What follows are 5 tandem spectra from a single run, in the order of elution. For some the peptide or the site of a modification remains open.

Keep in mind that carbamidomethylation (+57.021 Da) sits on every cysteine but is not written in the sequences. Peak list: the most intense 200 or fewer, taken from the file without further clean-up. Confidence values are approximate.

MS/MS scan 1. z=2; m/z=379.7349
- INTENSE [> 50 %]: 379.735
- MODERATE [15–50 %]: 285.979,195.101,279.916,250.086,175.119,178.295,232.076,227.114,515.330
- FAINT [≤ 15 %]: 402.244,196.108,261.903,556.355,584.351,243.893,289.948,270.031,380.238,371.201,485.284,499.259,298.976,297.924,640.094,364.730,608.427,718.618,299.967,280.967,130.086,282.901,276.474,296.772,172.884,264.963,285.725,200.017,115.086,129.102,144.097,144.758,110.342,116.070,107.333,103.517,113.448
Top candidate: none found

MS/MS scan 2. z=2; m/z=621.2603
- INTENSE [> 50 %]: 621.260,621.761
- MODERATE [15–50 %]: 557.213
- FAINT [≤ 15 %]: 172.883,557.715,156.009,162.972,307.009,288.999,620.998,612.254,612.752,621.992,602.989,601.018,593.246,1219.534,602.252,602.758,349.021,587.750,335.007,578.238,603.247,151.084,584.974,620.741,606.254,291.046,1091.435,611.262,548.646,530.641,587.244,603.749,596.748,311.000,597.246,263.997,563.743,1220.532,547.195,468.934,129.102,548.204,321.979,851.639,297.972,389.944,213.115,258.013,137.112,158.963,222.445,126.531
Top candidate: none found

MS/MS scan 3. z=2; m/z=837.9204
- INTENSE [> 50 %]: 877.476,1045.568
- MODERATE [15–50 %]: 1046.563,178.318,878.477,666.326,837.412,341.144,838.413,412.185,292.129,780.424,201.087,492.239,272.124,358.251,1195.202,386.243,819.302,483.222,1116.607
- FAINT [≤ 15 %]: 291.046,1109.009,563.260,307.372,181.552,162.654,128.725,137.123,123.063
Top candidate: AEAAESAPAPPPAEPAAK (90%)
Modifications: none; Monoisotopic mass: 1673.8261 Da
Matched peaks:
b(2)	201.087
b(3)	272.124
y(4)	386.243
y(8)	780.424
y(9)	877.476
y(9) 13C	878.477
y(11)	1045.568
y(11) 13C	1046.563
y(12)	1116.607

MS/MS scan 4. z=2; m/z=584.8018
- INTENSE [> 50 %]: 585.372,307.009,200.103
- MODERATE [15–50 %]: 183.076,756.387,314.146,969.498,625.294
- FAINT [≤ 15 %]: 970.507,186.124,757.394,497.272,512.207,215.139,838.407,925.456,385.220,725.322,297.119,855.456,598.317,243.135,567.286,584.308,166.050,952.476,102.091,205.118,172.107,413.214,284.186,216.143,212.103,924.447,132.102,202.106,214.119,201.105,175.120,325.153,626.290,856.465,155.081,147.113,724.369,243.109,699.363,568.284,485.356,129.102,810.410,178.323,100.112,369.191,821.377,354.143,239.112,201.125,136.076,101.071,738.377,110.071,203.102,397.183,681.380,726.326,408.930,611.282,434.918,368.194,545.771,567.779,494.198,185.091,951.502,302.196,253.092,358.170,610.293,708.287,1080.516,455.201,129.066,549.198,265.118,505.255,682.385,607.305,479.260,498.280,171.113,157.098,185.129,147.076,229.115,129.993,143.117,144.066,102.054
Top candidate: unidentified

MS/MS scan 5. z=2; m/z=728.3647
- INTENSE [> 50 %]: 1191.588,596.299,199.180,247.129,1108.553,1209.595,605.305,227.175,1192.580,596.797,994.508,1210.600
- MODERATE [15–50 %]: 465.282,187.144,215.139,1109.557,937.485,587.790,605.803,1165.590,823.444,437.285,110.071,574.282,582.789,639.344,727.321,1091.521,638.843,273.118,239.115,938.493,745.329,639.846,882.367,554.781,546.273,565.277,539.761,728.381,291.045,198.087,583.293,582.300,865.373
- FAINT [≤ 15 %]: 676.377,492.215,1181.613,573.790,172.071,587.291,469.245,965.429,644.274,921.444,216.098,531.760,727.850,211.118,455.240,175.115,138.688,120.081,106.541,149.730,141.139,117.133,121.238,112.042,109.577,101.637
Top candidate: none found

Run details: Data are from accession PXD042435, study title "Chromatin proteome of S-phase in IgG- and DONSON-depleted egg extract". The sample derives from Xenopus laevis. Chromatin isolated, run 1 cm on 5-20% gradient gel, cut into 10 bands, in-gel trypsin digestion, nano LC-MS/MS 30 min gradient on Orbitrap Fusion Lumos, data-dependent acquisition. The sample: material: egg extract replicating chromatin; fraction: band 01. Proteolysis was carried out with trypsin. The spectra were recorded on Orbitrap Fusion Lumos.